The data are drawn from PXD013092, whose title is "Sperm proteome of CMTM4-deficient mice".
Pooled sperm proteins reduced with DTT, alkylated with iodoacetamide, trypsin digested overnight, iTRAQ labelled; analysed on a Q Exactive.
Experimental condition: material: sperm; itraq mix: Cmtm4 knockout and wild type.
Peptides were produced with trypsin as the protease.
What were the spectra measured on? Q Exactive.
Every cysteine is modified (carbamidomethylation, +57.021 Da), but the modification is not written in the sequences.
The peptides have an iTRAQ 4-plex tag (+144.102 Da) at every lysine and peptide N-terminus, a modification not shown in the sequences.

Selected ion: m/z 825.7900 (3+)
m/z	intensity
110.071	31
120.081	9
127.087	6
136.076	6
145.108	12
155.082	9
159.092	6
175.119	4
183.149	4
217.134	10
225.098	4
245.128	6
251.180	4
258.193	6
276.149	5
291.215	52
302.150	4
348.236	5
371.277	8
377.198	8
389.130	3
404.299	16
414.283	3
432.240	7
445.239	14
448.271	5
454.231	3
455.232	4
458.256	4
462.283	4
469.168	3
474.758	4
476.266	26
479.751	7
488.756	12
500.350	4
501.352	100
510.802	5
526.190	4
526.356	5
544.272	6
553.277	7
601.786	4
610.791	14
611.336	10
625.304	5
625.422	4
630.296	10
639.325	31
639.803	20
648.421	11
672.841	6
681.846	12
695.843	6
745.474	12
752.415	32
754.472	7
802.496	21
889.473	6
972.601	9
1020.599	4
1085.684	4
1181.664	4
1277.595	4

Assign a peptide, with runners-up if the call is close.
MTVYLHSEN[+0.9840]GILGLGPFPLK (99%)

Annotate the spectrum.
y1+	291.215
y2+	404.299
y3+	501.352
y3++	251.180
y4+	648.421
y5+	745.474
y6+	802.496
y8+	972.601
y9+	1085.684
b1+	276.149
b2+	377.198
b3+	476.266
b4+	639.325
b5+	752.415
b6+	889.473
b6++	445.239
b7++	488.756
b8++	553.277
b9++	610.791
b10+	1277.595
b11++	695.843
b3-H2O+	458.256
b7-H2O++	479.751
b8-H2O++	544.272
b9-H2O++	601.786
b10-H2O++	630.296
a3+	448.271
a4+	611.336
int GP-CO	127.087
int GP	155.082
int PF-CO	217.134
int HS	225.098
int PF	245.128
int GPF	302.150
int SEN[+0.9840]G	389.130
int HSEN[+0.9840]	469.168
immonium H	110.071
immonium F	120.081
immonium Y	136.076
whole tag	145.108

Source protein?
Succinyl-CoA:3-ketoacid coenzyme A transferase 2A, mitochondrial (Oxct2a, Q9JJN4), residues 335 to 354 (shared; other genes: 1).

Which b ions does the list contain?
b1, b2, b3, b4, b5, b6, b7, b8, b9, b10 and b11.